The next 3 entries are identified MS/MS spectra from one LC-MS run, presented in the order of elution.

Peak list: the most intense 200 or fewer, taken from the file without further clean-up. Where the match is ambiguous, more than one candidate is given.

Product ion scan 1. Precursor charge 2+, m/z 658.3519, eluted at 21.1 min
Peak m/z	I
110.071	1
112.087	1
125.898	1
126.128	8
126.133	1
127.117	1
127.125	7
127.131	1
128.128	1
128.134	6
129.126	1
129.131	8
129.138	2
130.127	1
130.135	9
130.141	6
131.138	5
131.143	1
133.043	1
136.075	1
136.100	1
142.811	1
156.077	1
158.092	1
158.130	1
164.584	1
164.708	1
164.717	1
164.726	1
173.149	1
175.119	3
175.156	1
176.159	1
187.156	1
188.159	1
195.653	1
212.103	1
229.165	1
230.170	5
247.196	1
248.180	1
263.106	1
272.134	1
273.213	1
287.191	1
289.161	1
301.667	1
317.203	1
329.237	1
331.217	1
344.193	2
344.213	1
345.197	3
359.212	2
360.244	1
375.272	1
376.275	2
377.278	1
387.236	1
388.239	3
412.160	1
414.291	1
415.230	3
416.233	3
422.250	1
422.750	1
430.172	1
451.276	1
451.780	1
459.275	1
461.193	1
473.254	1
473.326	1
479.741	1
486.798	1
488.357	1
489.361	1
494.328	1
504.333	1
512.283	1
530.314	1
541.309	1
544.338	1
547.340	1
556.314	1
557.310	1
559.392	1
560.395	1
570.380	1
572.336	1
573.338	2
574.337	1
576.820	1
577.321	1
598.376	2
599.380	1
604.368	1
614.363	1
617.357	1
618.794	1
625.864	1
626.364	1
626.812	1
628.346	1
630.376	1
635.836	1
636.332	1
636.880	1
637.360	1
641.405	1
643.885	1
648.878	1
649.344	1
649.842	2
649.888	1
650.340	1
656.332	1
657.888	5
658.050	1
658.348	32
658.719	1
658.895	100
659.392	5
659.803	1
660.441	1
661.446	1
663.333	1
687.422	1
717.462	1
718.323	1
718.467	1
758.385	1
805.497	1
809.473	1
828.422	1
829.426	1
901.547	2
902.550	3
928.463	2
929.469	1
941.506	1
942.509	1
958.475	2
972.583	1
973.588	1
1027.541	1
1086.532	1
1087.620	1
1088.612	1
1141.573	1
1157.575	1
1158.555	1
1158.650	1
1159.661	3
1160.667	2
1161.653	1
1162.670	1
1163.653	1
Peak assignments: 175.12 -> y1, 289.16 -> y2, 718.32 -> y5, 928.46 -> y7, 287.19 -> b1, 388.24 -> b2, 598.38 -> b4, 809.47 -> b6, 1027.54 -> b7, 1141.57 -> b8, 158.09 -> y1-17, 272.13 -> y2-17, 360.24 -> a2, 570.38 -> a4, 649.34 -> precursor-18^2+, 649.84 -> precursor-17^2+, 658.35 -> precursor^2+, 430.17 -> PNW[Dioxidation] internal, 112.09 -> immonium R-17, 230.17 -> tag ion, 126.13 -> reporter, 126.13 -> reporter, 127.13 -> reporter, 127.13 -> reporter, 128.13 -> reporter, 128.13 -> reporter, 129.13 -> reporter, 129.13 -> reporter, 129.14 -> reporter, 130.14 -> reporter, 130.14 -> reporter, 131.14 -> reporter, 131.14 -> reporter, 599.38 -> b4 M+1, 650.34 -> precursor-17^2+ M+1, 929.47 -> y7 M+1
Peptide call: [TMT6plex]-GTPLPNW[Dioxidation]NR, 0.90

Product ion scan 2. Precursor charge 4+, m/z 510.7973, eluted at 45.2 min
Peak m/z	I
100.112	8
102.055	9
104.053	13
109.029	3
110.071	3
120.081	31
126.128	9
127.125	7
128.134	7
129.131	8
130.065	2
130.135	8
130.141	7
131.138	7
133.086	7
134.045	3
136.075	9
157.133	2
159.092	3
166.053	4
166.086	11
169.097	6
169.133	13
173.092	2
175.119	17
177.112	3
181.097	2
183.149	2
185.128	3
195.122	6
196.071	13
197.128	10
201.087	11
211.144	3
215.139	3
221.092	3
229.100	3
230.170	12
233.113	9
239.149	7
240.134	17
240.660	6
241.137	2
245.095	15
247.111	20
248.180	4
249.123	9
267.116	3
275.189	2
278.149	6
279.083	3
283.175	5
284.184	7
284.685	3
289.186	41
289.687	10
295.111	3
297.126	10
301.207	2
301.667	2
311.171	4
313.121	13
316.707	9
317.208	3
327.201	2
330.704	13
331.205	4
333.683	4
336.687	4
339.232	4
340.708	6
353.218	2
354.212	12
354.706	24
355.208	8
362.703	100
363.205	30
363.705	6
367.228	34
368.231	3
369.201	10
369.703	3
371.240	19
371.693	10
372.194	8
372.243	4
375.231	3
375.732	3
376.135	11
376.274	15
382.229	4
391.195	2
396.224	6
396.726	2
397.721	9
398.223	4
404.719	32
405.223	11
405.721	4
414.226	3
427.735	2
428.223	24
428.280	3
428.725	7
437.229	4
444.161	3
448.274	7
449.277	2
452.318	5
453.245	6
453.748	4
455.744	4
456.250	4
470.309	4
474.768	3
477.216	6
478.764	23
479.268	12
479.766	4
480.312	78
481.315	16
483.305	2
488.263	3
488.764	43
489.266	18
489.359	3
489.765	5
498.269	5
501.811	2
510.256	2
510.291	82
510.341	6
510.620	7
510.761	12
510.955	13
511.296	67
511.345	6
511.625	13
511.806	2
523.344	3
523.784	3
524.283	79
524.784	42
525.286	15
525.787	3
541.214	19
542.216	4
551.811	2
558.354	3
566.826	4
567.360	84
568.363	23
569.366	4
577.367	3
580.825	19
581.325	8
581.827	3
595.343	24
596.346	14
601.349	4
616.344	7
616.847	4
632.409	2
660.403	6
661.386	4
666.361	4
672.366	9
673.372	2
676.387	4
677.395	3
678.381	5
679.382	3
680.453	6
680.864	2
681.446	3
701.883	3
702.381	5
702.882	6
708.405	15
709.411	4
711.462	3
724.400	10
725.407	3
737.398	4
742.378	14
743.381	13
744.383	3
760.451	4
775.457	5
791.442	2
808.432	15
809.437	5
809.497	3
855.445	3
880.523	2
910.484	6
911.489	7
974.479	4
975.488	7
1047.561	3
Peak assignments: 175.12 -> y1, 371.24 -> y3, 470.31 -> y4, 567.36 -> y5, 284.18 -> y5^2+, 880.52 -> y8, 498.27 -> b2, 666.36 -> b4, 333.68 -> b4^2+, 737.40 -> b5, 369.20 -> b5^2+, 808.43 -> b6, 404.72 -> b6^2+, 453.25 -> b7^2+, 488.76 -> b8^2+, 1047.56 -> b9, 524.28 -> b9^2+, 580.83 -> b10^2+, 616.34 -> b11^2+, 680.86 -> b12^2+, 354.21 -> y3-17, 240.13 -> PAA internal, 311.17 -> PAAA internal, 327.20 -> AALA internal, 353.22 -> PAAL internal, 102.06 -> immonium E, 104.05 -> immonium M, 110.07 -> immonium H, 230.17 -> tag ion, 126.13 -> reporter, 127.13 -> reporter, 128.13 -> reporter, 129.13 -> reporter, 130.14 -> reporter, 130.14 -> reporter, 131.14 -> reporter, 241.14 -> PAA internal M+1, 284.69 -> y5^2+ M+1, 369.70 -> b5^2+ M+1, 372.24 -> y3 M+1, 405.22 -> b6^2+ M+1, 405.72 -> b6^2+ M+2, 453.75 -> b7^2+ M+1, 489.27 -> b8^2+ M+1, 489.77 -> b8^2+ M+2, 524.78 -> b9^2+ M+1, 525.29 -> b9^2+ M+2, 525.79 -> b9^2+ M+3, 568.36 -> y5 M+1, 569.37 -> y5 M+2, 581.33 -> b10^2+ M+1, 581.83 -> b10^2+ M+2, 616.85 -> b11^2+ M+1, 809.44 -> b6 M+1
Peptide call: [TMT6plex]-MHPAAAPAALAELPVPVR, 0.98

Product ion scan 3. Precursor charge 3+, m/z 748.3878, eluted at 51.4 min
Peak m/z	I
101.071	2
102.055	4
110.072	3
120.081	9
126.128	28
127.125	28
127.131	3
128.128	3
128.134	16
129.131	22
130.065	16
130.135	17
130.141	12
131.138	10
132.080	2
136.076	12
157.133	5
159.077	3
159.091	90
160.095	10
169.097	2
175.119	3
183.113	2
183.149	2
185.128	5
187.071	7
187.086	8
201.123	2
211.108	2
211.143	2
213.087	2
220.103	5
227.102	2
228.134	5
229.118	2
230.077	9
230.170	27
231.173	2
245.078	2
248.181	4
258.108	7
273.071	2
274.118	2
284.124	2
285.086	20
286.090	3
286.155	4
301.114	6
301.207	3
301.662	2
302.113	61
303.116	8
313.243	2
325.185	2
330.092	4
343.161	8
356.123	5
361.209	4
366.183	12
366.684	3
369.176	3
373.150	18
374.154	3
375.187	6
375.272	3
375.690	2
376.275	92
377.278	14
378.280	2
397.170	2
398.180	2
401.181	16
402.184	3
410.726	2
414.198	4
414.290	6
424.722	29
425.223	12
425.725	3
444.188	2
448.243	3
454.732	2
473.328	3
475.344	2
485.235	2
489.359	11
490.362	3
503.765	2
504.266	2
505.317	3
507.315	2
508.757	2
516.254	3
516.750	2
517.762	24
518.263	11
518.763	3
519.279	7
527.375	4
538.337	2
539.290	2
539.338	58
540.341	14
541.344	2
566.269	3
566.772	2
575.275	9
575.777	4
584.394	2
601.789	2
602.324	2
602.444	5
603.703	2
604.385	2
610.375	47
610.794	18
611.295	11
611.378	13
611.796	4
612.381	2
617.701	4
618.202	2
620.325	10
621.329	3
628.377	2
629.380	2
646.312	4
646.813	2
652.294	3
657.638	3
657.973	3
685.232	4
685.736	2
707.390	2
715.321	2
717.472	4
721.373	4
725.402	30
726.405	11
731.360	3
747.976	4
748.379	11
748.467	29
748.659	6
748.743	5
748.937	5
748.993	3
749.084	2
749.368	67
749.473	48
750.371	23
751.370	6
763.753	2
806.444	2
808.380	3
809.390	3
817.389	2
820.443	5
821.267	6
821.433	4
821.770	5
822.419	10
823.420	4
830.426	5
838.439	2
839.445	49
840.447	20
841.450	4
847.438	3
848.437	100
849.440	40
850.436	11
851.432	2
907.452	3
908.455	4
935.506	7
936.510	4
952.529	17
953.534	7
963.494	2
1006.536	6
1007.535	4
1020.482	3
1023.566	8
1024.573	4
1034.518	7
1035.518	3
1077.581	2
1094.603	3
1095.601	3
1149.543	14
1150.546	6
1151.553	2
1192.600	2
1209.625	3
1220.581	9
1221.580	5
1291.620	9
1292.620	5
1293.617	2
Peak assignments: 376.28 -> y1, 539.34 -> y2, 610.38 -> y3, 725.40 -> y4, 839.45 -> y5, 952.53 -> y6, 1023.57 -> y7, 1094.60 -> y8, 1209.63 -> y9, 361.21 -> b1, 448.24 -> b2, 519.28 -> b3, 620.33 -> b4, 848.44 -> b6, 1034.52 -> b7, 1149.54 -> b8, 1220.58 -> b9, 1291.62 -> b10, 707.39 -> y4-18, 821.43 -> y5-18, 822.42 -> y5-17, 935.51 -> y6-17, 1006.54 -> y7-17, 1077.58 -> y8-17, 539.29 -> y8-17^2+, 1192.60 -> y9-17, 731.36 -> b5-18, 830.43 -> b6-18, 820.44 -> a6, 748.38 -> precursor^3+, 157.13 -> AL-28 internal, 159.08 -> SA internal, 185.13 -> AL internal, 187.07 -> DA internal, 201.12 -> EV-28 internal, 211.11 -> EV-18 internal, 228.13 -> LN internal, 229.12 -> EV internal, 230.08 -> ND internal, 258.11 -> DAA internal, 274.12 -> WD-28 internal, 286.16 -> VW internal, 301.11 -> NDA internal, 302.11 -> WD internal, 343.16 -> LND internal, 373.15 -> WDA internal, 401.18 -> VWD internal, 414.20 -> ALND internal, 444.19 -> WDAA internal, 102.06 -> immonium E, 136.08 -> immonium Y, 159.09 -> immonium W, 230.17 -> tag ion, 126.13 -> reporter, 127.13 -> reporter, 127.13 -> reporter, 128.13 -> reporter, 128.13 -> reporter, 129.13 -> reporter, 130.14 -> reporter, 130.14 -> reporter, 131.14 -> reporter, 160.10 -> immonium W M+1, 231.17 -> tag ion M+1, 303.12 -> WD internal M+1, 374.15 -> WDA internal M+1, 377.28 -> y1 M+1, 378.28 -> y1 M+2, 402.18 -> VWD internal M+1, 540.34 -> y2 M+1, 541.34 -> y2 M+2, 611.38 -> y3 M+1, 612.38 -> y3 M+2, 621.33 -> b4 M+1, 726.41 -> y4 M+1, 823.42 -> y5-17 M+1, 840.45 -> y5 M+1, 841.45 -> y5 M+2, 849.44 -> b6 M+1, 850.44 -> b6 M+2, 851.43 -> b6 M+3, 936.51 -> y6-17 M+1, 953.53 -> y6 M+1, 1007.54 -> y7-17 M+1, 1024.57 -> y7 M+1, 1035.52 -> b7 M+1, 1095.60 -> y8 M+1, 1150.55 -> b8 M+1, 1151.55 -> b8 M+2, 1221.58 -> b9 M+1, 1292.62 -> b10 M+1, 1293.62 -> b10 M+2
Peptide call: [TMT6plex]-MSATEVWDAALNDAYK[TMT6plex], 0.99

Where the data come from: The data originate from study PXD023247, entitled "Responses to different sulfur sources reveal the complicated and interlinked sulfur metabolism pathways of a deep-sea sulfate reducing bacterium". Sample species: Oceanidesulfovibrio marinus. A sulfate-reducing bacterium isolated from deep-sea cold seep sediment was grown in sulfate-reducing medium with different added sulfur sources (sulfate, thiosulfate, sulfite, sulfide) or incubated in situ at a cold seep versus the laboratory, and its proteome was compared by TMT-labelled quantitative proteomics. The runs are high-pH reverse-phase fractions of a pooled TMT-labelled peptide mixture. Conditions of this sample: run type: fraction series; strain: CS1; material: cells. Proteolysis: trypsin. MS/MS on Q Exactive Plus, fragmentation by HCD.